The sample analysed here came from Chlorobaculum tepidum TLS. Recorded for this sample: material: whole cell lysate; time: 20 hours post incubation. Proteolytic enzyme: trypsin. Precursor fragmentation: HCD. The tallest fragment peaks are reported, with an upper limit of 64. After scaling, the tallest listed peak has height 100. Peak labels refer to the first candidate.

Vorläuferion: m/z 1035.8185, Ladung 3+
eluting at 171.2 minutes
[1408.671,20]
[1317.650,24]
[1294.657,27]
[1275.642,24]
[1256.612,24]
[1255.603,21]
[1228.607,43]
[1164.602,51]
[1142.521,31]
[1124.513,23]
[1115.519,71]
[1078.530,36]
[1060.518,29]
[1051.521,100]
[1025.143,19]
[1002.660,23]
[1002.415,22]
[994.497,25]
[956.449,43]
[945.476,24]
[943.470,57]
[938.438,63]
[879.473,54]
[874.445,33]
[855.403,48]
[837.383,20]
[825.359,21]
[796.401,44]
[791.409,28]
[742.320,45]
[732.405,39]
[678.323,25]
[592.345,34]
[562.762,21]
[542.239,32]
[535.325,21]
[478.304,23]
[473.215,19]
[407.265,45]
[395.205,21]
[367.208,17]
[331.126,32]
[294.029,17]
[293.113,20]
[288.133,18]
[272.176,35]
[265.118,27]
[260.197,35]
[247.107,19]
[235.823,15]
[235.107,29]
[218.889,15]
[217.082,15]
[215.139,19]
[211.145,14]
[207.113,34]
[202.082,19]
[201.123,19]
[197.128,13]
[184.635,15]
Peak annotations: LT-H2O internal at 197.128 | LS internal at 201.123 | SN internal at 202.082 | LT internal at 215.139 | y2+ at 260.197 | EY-CO internal at 265.118 | TW internal at 288.133 | EY internal at 293.113 | SNE internal at 331.126 | a4+ at 367.208 | b4+ at 395.205 | y3+ at 407.265 | y4+ at 478.304 | y5+ at 535.325 | b5+ at 542.239 | b10-H2O++ at 562.762 | y6+ at 592.345 | b7-CH4SO+ at 678.323 | y8-CH4SO+ at 732.405 | b7+ at 742.320 | b8-CH4SO+ at 791.409 | y8+ at 796.401 | b8+ at 855.403 | y9-CH4SO+ at 879.473 | b9-H2O+ at 938.438 | y9+ at 943.470 | b9+ at 956.449 | y10-CH4SO+ at 994.497 | y11-CH4SO+ at 1051.521 | b10-CH4SO+ at 1078.530 | y11+ at 1115.519 | b10-H2O+ at 1124.513 | b10+ at 1142.521 | y12-CH4SO+ at 1164.602 | y12+ at 1228.607 | b11+ at 1255.603 | b11+ 13C at 1256.612
Peptide: GLSHM[+15.9949]AELTWISNEYELGDFGM[+15.9949]GGAFIK, 99%
Mods: oxidation on M5 and oxidation on M22
Matched intensity: 71%
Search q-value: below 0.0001
Source protein: Sulfide-quinone reductase, putative (CT0117, Q8KG51)
Order not fixed by the main ion series: G1-H4, A6-E7, S12-E16, G18-D19, G21-M22, I27-K28